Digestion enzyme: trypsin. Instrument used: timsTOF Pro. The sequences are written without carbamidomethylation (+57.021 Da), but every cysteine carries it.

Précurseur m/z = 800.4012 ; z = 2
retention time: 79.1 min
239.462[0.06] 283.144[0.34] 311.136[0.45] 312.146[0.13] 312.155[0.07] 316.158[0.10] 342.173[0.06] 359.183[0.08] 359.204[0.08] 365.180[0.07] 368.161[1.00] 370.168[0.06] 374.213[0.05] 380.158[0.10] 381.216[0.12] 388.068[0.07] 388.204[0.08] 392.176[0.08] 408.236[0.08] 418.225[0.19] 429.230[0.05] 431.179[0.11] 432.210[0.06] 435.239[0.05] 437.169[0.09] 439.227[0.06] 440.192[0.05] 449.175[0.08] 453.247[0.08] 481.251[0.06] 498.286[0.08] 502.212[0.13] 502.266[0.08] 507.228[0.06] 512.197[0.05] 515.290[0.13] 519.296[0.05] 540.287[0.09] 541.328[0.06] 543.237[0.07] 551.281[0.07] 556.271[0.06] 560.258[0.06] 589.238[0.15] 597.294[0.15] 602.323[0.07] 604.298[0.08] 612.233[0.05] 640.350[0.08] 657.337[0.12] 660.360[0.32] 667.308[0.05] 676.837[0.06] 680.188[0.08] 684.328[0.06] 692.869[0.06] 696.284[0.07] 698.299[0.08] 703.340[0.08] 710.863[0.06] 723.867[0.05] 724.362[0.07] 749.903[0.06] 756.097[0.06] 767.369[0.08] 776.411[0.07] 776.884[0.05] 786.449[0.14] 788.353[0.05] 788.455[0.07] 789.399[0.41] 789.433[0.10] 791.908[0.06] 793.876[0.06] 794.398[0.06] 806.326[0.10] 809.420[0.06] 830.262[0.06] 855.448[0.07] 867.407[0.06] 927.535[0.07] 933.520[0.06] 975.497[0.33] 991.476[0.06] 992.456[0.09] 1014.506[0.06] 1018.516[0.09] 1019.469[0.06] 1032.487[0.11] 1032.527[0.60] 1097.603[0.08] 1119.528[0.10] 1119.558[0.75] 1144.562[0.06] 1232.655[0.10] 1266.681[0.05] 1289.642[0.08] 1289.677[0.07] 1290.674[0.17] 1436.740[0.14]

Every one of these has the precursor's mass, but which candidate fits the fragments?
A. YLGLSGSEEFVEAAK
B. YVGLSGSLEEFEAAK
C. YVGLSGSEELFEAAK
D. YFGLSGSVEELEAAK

D, sequence YFGLSGSVEELEAAK.

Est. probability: 99%
Ion assignments:
b_3: 368.161
y_11: 1119.558
y_10: 1032.527
b_2: 311.136
y_7: 789.399
a_2: 283.144
y_9: 975.497
y_6: 660.360
y_4: 418.225
y_14: 1436.740
y_12: 1232.655
y_13: 1289.642
y_11-H2O²⁺: 551.281
b_4: 481.251
y_10-H2O: 1014.506